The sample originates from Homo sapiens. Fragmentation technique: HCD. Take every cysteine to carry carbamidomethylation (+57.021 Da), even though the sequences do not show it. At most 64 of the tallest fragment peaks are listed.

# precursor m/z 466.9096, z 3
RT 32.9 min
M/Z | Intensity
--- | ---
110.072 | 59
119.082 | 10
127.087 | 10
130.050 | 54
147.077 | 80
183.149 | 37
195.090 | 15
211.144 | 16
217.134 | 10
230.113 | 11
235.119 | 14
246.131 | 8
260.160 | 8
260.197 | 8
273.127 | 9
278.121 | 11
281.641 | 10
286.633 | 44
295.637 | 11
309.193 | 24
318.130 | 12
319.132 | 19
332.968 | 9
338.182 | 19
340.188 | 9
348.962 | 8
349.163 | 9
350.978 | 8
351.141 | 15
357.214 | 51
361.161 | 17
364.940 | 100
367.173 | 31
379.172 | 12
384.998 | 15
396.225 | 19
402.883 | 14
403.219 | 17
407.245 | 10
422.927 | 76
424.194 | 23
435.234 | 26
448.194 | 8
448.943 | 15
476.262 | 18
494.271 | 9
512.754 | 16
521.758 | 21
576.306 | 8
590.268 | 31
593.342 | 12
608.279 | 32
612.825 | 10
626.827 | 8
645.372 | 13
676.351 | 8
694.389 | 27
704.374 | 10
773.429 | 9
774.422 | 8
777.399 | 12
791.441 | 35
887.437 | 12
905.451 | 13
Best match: TQHGPSPTVHPIQ
Probability correct: 99%
Other possibilities: none
Chemical formula: C61H95N19O19
Mass error: +1.3 ppm
Bond coverage: 10 of 12
Measured neutral mass: 1397.707 Da
Stretches of unproven order: T1-Q2, P5-S6
Peak labels: y(1) (147.077) | imm. H (110.072) | y(1)-NH3 (130.050) | y(3) (357.214) | int(PI-CO) (183.149) | y(7) (791.441) | b(6) (608.279) | b(3) (367.173) | b(6)-H2O (590.268) | y(6) (694.389) | int(PTVH) (435.234) | b(4) (424.194) | b(10)++ (521.758) | int(TVH) (338.182) | y(7)++ (396.225) | y(4)-H2O (476.262) | int(PI) (211.144) | b(10)-H2O++ (512.754) | int(HG) (195.090) | int(HP) (235.119) | b(9) (905.451) | int(PTVHPI) (645.372) | int(HGPS) (379.172) | y(5) (593.342) | b(9)-H2O (887.437) | b(6)-H2O++ (295.637) | b(2) (230.113) | b(3)-H2O (349.163) | y(7)-H2O (773.429) | y(4) (494.271) | y(3)-NH3 (340.188) | y(2) (260.160) | y(7)-NH3 (774.422) | b(12)++ (626.827)